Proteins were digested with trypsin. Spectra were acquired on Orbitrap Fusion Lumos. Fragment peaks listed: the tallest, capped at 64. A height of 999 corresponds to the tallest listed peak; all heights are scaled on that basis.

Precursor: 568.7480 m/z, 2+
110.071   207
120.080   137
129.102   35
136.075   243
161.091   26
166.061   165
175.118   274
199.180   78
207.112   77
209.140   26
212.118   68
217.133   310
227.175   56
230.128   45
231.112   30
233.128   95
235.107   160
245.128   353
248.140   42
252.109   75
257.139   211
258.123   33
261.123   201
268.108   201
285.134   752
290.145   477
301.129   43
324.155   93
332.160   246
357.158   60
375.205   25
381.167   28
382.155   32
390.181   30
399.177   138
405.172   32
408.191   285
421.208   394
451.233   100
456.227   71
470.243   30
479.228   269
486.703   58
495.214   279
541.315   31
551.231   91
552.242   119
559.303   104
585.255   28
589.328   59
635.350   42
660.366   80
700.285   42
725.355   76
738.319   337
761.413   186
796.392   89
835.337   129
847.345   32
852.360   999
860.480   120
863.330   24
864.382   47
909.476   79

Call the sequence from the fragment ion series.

With a charge of 2+, the precursor at m/z 568.7480 amounts to 1135.481 Da as a neutral molecule.

Reading from the C-terminal end, the y series starts at water plus a proton (19.018):
y1 175.118: +156.100 = R
y2 290.145: +115.027 = D
y3 405.172: +115.027 = D
y4 552.242: +147.070 = F
y5 738.319: +186.077 = W
y6 852.360: +114.041 = N
Remainder from the last y ion to MH+: 284.13 = a gap that fits F + H (order open)

b ladder, starting at 1.007 for a proton, read from the N-terminus:
b2 285.134: +284.127 = a gap that fits F + H (order open)
b3 399.177: +114.043 = N
b4 585.255: +186.078 = W
b6 847.345: +262.090 = a gap that fits D + F, or M + M (order open)
(MH+ - H2O) less the final b ion: 271.13 = a gap that fits D + R (order open)

Result: <gap 284.127>NWFDDR, incomplete where a mass is shown.

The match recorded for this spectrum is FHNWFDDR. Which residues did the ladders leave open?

Gap 284.127 -> FH (284.127)
Peptide mass: 1135.484 Da (calculated).

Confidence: 0.99
Peak labels: 110.07 -> imm H, 120.08 -> imm F, 175.12 -> y1, 252.11 -> internal-HN, 257.14 -> a2, 268.11 -> y4-NH3++, 285.13 -> b2, 290.15 -> y2, 301.13 -> internal-NW, 381.17 -> b3-H2O, 399.18 -> b3, 405.17 -> y3, 486.70 -> y7-NH3++, 495.21 -> y7++, 552.24 -> y4, 585.26 -> b4, 738.32 -> y5, 835.34 -> y6-NH3, 847.35 -> b6, 852.36 -> y6